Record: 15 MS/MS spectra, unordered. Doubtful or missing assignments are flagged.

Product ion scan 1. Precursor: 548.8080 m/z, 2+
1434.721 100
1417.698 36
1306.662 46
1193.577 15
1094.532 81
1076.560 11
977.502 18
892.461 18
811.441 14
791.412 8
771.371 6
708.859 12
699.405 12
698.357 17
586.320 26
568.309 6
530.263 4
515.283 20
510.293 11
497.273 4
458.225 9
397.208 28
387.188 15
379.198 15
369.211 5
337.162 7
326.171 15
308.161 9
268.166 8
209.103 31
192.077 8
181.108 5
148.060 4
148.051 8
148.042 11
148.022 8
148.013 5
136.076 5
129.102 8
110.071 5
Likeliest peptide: ATIISEQQAK[+8.0142]
Match confidence: 60%
Alternative assignments: other (40%)
Peak assignments:
| m/z | ion |
|---|---|
| 268.166 | b3-H2O |
| 698.357 | y6 |
| 811.441 | y7 |

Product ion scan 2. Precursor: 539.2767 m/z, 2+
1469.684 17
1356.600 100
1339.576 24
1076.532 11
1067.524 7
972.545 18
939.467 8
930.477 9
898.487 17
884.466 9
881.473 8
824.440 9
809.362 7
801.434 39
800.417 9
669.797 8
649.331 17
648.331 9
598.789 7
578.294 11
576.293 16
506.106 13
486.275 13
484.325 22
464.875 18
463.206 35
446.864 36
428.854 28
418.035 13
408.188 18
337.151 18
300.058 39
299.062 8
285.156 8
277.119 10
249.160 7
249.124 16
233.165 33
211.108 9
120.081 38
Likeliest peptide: FEGQFSINK[+8.0142]
Match confidence: 30%
Alternative assignments: other (70%)
Peak assignments:
| m/z | ion |
|---|---|
| 120.081 | imm F |
| 249.124 | a2 |
| 277.119 | b2 |
| 801.434 | y7 |
| 930.477 | y8 |

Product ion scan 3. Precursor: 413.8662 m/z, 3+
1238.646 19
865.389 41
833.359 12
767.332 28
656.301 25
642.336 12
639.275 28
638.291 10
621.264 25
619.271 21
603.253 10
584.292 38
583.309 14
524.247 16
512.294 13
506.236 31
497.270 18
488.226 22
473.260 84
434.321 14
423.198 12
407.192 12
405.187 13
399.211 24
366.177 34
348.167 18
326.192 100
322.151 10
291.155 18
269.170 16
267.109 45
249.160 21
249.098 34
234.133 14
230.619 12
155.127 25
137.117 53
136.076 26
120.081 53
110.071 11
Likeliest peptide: EHVGTDQFGNK[+8.0142]
Match confidence: 99%
Share of listed intensity explained: 64%
Backbone bonds with an ion: 9 of 10
From protein: NADH dehydrogenase [ubiquinone] 1 alpha subcomplex assembly factor 2 (NDUFAF2, Q8N183)
Order taken from the database: E1-H2
Peak assignments:
| m/z | ion |
|---|---|
| 110.071 | imm H |
| 120.081 | imm F |
| 137.117 | y1-H2O |
| 155.127 | y1 |
| 249.098 | b2-H2O |
| 267.109 | b2 |
| 269.170 | y2 |
| 326.192 | y3 |
| 348.167 | b3-H2O |
| 366.177 | b3 |
| 405.187 | b4-H2O |
| 423.198 | b4 |
| 473.260 | y4 |
| 506.236 | b5-H2O |
| 524.247 | b5 |
| 584.292 | y5-NH3 |
| 621.264 | b6-H2O |
| 639.275 | b6 |
| 767.332 | b7 |

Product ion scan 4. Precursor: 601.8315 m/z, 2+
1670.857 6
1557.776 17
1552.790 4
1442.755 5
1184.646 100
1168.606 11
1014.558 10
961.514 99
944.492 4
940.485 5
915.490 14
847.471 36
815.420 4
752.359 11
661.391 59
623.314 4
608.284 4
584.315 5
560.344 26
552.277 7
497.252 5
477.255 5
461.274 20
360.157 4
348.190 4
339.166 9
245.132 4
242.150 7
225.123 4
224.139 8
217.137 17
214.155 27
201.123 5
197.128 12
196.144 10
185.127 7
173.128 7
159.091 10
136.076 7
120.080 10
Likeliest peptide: QINWTVLYR[+10.0083]
Match confidence: 99%
Share of listed intensity explained: 55%
Backbone bonds with an ion: 7 of 8
From protein: Large ribosomal subunit protein eL24 (RPL24, P83731)
Order taken from the database: Q1-I2
Peak assignments:
| m/z | ion |
|---|---|
| 136.076 | imm Y |
| 159.091 | imm W |
| 173.128 | int TV-CO |
| 185.127 | y1 |
| 201.123 | int TV |
| 214.155 | a2 |
| 224.139 | b2-H2O |
| 225.123 | b2-NH3 |
| 242.150 | b2 |
| 339.166 | b3-NH3 |
| 348.190 | y2 |
| 461.274 | y3 |
| 560.344 | y4 |
| 661.391 | y5 |
| 847.471 | y6 |
| 944.492 | y7-NH3 |
| 961.514 | y7 |

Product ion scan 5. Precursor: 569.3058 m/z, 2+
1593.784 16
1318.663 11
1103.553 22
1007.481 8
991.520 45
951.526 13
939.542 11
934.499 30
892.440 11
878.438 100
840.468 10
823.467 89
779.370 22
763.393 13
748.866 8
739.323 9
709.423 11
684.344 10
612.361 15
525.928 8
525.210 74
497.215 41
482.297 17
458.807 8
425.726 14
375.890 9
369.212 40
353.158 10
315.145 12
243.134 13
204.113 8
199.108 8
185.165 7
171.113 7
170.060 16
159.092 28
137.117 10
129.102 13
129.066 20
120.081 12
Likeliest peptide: WQNNLLPSR[+10.0083]
Match confidence: 99%
Share of listed intensity explained: 29%
Backbone bonds with an ion: 5 of 8
From protein: Small ribosomal subunit protein uS8 (RPS15A, P62244)
Order taken from the database: N4-L5, P7-R9
Peak assignments:
| m/z | ion |
|---|---|
| 159.092 | imm W |
| 315.145 | b2 |
| 369.212 | y3 |
| 482.297 | y4 |
| 709.423 | y6 |
| 823.467 | y7 |
| 934.499 | y8-NH3 |
| 951.526 | y8 |

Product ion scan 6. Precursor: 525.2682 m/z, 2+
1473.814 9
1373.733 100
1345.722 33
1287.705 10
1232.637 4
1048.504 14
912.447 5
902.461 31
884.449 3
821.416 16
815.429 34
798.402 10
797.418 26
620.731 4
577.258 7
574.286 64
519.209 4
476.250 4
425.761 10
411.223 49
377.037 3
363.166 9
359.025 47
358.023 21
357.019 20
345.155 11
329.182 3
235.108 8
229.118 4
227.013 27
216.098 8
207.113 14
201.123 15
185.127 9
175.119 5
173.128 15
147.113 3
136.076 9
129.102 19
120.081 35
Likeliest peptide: FSQLYPER[+10.0083]
Match confidence: 99%
Share of listed intensity explained: 45%
Backbone bonds with an ion: 6 of 7
From protein: Lanosterol synthase (LSS, P48449)
Order taken from the database: P6-E7
Peak assignments:
| m/z | ion |
|---|---|
| 120.081 | imm F |
| 136.076 | imm Y |
| 185.127 | y1 |
| 207.113 | a2 |
| 216.098 | int SQ |
| 235.108 | b2 |
| 329.182 | int SQL |
| 345.155 | b3-H2O |
| 363.166 | b3 |
| 411.223 | y3 |
| 476.250 | b4 |
| 574.286 | y4 |
| 797.418 | y6-H2O |
| 798.402 | y6-NH3 |
| 815.429 | y6 |
| 884.449 | y7-H2O |
| 902.461 | y7 |

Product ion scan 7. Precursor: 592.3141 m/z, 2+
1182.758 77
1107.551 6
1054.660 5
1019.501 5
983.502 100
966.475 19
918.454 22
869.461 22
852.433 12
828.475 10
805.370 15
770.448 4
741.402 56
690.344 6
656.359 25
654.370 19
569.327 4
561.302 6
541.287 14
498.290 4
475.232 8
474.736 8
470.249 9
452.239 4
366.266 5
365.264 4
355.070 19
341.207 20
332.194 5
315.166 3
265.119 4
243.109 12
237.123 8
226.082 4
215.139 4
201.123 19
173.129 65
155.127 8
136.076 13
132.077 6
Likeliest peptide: SLNQSLAEWK[+8.0142]
Match confidence: 99%
Share of listed intensity explained: 58%
Backbone bonds with an ion: 8 of 9
From protein: Sodium/potassium-transporting ATPase subunit beta-3 (ATP1B3, P54709)
Order taken from the database: S1-L2
Peak assignments:
| m/z | ion |
|---|---|
| 155.127 | y1 |
| 173.129 | a2 |
| 201.123 | b2 |
| 243.109 | int NQ |
| 315.166 | b3 |
| 341.207 | y2 |
| 452.239 | y3-H2O |
| 470.249 | y3 |
| 541.287 | y4 |
| 654.370 | y5 |
| 741.402 | y6 |
| 852.433 | y7-NH3 |
| 869.461 | y7 |
| 966.475 | y8-NH3 |
| 983.502 | y8 |

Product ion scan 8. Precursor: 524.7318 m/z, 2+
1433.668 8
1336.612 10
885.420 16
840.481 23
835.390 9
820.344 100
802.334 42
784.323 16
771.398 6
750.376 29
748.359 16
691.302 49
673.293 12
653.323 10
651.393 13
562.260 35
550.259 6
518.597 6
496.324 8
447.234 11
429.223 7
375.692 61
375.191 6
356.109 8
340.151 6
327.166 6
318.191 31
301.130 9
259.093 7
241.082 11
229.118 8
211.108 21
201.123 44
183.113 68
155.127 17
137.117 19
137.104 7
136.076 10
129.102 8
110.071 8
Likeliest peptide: EVEEDEYK[+8.0142]
Match confidence: 99%
Share of listed intensity explained: 55%
Backbone bonds with an ion: 6 of 7
From protein: Endoplasmin (HSP90B1, P14625)
Order taken from the database: E1-V2
Peak assignments:
| m/z | ion |
|---|---|
| 136.076 | imm Y |
| 137.117 | y1-H2O |
| 155.127 | y1 |
| 201.123 | a2 |
| 211.108 | b2-H2O |
| 229.118 | b2 |
| 241.082 | int EE-H2O |
| 259.093 | int EE |
| 318.191 | y2 |
| 340.151 | b3-H2O |
| 429.223 | y3-H2O |
| 447.234 | y3 |
| 562.260 | y4 |
| 673.293 | y5-H2O |
| 691.302 | y5 |
| 802.334 | y6-H2O |
| 820.344 | y6 |

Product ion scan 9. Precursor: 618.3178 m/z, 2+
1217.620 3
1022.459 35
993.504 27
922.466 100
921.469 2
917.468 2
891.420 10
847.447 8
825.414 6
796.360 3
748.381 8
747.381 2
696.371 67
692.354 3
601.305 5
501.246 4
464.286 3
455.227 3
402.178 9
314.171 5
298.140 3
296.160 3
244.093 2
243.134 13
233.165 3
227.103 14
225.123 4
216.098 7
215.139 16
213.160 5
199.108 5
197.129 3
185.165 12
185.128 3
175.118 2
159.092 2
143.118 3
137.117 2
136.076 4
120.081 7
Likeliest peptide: ELAPEPWVER[+10.0083]
Match confidence: 99%
Share of listed intensity explained: 64%
Backbone bonds with an ion: 6 of 9
From protein: Protein HGH1 homolog (HGH1, Q9BTY7)
Order taken from the database: E1-L2, P6-V8
Peak assignments:
| m/z | ion |
|---|---|
| 159.092 | imm W |
| 185.128 | y1 |
| 199.108 | int PE-CO |
| 215.139 | a2 |
| 225.123 | b2-H2O |
| 227.103 | int PE |
| 243.134 | b2 |
| 296.160 | b3-H2O |
| 298.140 | int APE |
| 314.171 | b3 |
| 696.371 | y5 |
| 825.414 | y6 |
| 922.466 | b8 |
| 993.504 | y8 |

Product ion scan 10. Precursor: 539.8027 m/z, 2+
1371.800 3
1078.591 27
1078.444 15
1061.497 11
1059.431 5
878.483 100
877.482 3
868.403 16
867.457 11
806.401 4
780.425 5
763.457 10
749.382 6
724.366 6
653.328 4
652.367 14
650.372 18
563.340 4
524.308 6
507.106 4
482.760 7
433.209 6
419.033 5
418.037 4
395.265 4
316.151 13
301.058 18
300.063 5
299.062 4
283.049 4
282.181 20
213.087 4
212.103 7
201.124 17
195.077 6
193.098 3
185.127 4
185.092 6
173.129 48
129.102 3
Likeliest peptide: TVDLSSHLAK[+8.0142]
Match confidence: 65%
Alternative assignments: other (35%)
Peak assignments:
| m/z | ion |
|---|---|
| 173.129 | a2 |
| 185.127 | int LA |
| 201.124 | b2 |
| 316.151 | b3 |
| 563.340 | y5 |
| 650.372 | y6 |
| 763.457 | y7 |
| 878.483 | y8 |

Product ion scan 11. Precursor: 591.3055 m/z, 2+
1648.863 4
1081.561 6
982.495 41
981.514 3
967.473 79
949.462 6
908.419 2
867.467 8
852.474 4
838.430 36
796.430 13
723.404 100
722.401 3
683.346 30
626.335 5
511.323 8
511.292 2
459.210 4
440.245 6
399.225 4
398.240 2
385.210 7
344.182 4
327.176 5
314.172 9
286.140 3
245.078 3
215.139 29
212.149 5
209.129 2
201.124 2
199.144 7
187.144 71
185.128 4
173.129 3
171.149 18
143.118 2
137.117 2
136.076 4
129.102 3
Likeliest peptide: TLEDPDLNVR[+10.0083]
Match confidence: 99%
Share of listed intensity explained: 63%
Backbone bonds with an ion: 6 of 9
From protein: Cullin-associated NEDD8-dissociated protein 1 (CAND1, Q86VP6)
Order taken from the database: T1-L2, P5-D6, N8-V9
Peak assignments:
| m/z | ion |
|---|---|
| 185.128 | y1 |
| 187.144 | a2 |
| 215.139 | b2 |
| 245.078 | int ED |
| 344.182 | b3 |
| 398.240 | y3 |
| 459.210 | b4 |
| 511.323 | y4 |
| 723.404 | y6 |
| 838.430 | y7 |
| 949.462 | y8-H2O |
| 967.473 | y8 |

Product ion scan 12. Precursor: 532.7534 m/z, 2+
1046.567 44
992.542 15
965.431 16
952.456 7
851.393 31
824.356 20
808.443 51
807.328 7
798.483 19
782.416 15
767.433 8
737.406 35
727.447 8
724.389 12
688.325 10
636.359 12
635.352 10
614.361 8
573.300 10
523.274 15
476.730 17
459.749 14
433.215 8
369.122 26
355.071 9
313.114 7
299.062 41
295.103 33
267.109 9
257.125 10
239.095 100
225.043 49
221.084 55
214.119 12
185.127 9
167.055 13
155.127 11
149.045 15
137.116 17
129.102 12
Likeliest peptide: VNYDTTESK[+8.0142]
Match confidence: 90%
Share of listed intensity explained: 13%
Backbone bonds with an ion: 5 of 8
From protein: U1 small nuclear ribonucleoprotein 70 kDa (SNRNP70, P08621)
Order taken from the database: T5-S8
Peak assignments:
| m/z | ion |
|---|---|
| 137.116 | y1-H2O |
| 155.127 | y1 |
| 214.119 | b2 |
| 573.300 | y5 |
| 688.325 | y6 |
| 851.393 | y7 |
| 965.431 | y8 |

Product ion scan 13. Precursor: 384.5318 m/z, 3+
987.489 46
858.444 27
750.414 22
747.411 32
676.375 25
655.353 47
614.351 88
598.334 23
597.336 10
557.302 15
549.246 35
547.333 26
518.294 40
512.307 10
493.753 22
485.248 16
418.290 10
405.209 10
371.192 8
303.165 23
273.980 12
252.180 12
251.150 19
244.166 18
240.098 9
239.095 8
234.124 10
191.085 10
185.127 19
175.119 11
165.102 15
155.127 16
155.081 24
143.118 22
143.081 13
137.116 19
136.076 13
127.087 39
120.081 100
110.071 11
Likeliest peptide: FQEAEER[+10.0083]PK[+8.0142]
Match confidence: 99%
Share of listed intensity explained: 36%
Backbone bonds with an ion: 6 of 8
From protein: Heat shock protein 105 kDa (HSPH1, Q92598)
Order taken from the database: F1-E3
Peak assignments:
| m/z | ion |
|---|---|
| 120.081 | imm F |
| 137.116 | y1-H2O |
| 155.127 | y1 |
| 252.180 | y2 |
| 418.290 | y3 |
| 493.753 | y8-H2O++ |
| 547.333 | y4 |
| 676.375 | y5 |
| 747.411 | y6 |
| 858.444 | y7-H2O |
| 987.489 | y8-NH3 |

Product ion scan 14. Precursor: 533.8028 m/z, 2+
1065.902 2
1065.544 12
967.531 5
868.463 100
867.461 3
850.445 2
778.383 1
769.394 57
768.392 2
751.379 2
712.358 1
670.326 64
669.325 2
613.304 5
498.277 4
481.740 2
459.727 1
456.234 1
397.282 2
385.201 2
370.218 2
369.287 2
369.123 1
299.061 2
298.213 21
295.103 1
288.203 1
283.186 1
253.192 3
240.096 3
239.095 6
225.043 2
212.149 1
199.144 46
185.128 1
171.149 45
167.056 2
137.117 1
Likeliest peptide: VVVVGDQSAGK[+8.0142]
Match confidence: 99%
Share of listed intensity explained: 88%
Backbone bonds with an ion: 9 of 10
From protein: Dynamin-like GTPase OPA1, mitochondrial (OPA1, O60313)
Order taken from the database: G10-K11
Peak assignments:
| m/z | ion |
|---|---|
| 137.117 | y1-H2O |
| 171.149 | a2 |
| 199.144 | b2 |
| 212.149 | y2 |
| 283.186 | y3 |
| 298.213 | b3 |
| 369.287 | a4 |
| 370.218 | y4 |
| 385.201 | y8++ |
| 397.282 | b4 |
| 498.277 | y5 |
| 613.304 | y6 |
| 670.326 | y7 |
| 751.379 | y8-H2O |
| 769.394 | y8 |
| 850.445 | y9-H2O |
| 868.463 | y9 |
| 967.531 | y10 |

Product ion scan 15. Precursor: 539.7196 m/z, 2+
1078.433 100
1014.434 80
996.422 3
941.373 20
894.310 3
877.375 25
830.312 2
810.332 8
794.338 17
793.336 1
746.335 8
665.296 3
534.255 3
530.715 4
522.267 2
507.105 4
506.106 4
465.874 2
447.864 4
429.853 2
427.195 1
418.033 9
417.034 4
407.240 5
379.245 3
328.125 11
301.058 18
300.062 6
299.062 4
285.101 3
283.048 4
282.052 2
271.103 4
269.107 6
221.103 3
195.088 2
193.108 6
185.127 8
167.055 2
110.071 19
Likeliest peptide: HM[+15.9949]EMYADR[+10.0083]
Match confidence: 55%
Alternative assignments: HMEM[+15.9949]YADR[+10.0083] (10%); other (35%)
Peak assignments for the first candidate:
| m/z | ion |
|---|---|
| 110.071 | imm H |
| 185.127 | y1 |
| 221.103 | b2-CH4SO |
| 285.101 | b2 |
| 530.715 | precursor-H2O++ |
| 534.255 | y4 |
| 665.296 | y5 |
| 794.338 | y6 |
| 830.312 | b7-CH4SO |
| 877.375 | y7-CH4SO |
| 894.310 | b7 |
| 941.373 | y7 |
| 1078.433 | precursor |

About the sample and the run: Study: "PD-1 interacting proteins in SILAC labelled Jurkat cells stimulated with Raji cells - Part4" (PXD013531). The sample originates from Homo sapiens. Jurkat-PD-1-OST cells mixed with SILAC heavy (Lys8/Arg10) Raji cells plus SEE, lysed in n-dodecyl-β-maltoside, Strep-Tactin affinity purification, trypsin digestion; Orbitrap Fusion Lumos HCD data-dependent acquisition. Sample conditions: strain: Jurkat T cells with heavy-labelled Raji B cells; material: PD-1-OST affinity-purified complexes from cell lysate; extract: Strep-Tactin affinity purification. The digest was prepared with trypsin. Spectra were acquired on Orbitrap Fusion Lumos. Fragment m/z values are singly charged equivalents where a charge could be assigned, and as recorded otherwise.